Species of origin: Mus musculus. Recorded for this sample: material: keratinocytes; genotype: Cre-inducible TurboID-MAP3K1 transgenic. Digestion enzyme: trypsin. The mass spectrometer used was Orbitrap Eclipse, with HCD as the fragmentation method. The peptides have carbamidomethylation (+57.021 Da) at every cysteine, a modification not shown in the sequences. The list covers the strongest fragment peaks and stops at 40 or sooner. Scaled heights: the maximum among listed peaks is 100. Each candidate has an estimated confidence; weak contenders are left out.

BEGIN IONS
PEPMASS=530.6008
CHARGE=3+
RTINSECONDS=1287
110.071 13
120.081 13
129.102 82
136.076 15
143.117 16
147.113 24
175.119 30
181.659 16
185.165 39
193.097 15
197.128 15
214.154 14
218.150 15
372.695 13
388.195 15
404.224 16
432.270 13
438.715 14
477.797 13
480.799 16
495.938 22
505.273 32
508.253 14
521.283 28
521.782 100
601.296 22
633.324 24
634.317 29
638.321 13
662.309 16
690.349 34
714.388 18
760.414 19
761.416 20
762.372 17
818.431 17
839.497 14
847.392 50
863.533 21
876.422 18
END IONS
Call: VSREELNQETQTR, probability 99%
PTMs: none | Mass error: +0.0 ppm | Share of listed intensity explained: 21%
Identified fragments:
175.12,y1
404.22,y3
438.72,y7++
505.27,y4
601.30,b5
634.32,y5
714.39,b6
762.37,y6
876.42,y7